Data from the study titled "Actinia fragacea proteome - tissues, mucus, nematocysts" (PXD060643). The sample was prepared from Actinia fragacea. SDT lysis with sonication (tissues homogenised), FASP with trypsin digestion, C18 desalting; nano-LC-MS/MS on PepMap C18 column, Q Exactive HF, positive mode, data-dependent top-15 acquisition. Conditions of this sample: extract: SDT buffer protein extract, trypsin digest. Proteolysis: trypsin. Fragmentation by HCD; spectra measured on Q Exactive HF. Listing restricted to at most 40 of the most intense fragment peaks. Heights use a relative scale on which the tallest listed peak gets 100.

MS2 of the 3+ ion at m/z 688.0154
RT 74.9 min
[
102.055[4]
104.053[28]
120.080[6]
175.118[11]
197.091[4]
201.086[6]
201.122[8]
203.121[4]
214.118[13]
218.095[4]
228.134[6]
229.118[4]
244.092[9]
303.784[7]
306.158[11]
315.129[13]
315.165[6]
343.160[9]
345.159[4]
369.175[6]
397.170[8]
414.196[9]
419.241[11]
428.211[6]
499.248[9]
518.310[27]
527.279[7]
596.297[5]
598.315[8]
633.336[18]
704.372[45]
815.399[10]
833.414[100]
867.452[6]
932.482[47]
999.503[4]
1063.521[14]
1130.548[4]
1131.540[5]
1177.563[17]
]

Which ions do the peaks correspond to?
833.414 -> y7, 932.482 -> y8, 704.372 -> y6, 104.053 -> immonium M, 518.310 -> y4, 633.336 -> y5, 1177.563 -> y10, 1063.521 -> y9, 315.129 -> int(NEA), 214.118 -> b2, 175.118 -> y1, 419.241 -> y3, 306.158 -> y2, 815.399 -> y7-H2O, 414.196 -> b4, 343.160 -> b3, 244.092 -> int(NE), 598.315 -> b6, 397.170 -> b4-NH3, 201.122 -> int(SL), 527.279 -> b5, 867.452 -> b9-H2O, 428.211 -> int(NEAL), 315.165 -> a3, 201.086 -> int(EA), 228.134 -> int(LN), 999.503 -> b10, 229.118 -> int(VE), 102.055 -> immonium E, 1130.548 -> b11, 345.159 -> int(NMV), 197.091 -> b2-NH3

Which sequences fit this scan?
VNEALASSLNMVEADVLMR, probability 99%

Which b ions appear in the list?
b2, b3, b4, b5, b6, b10 and b11.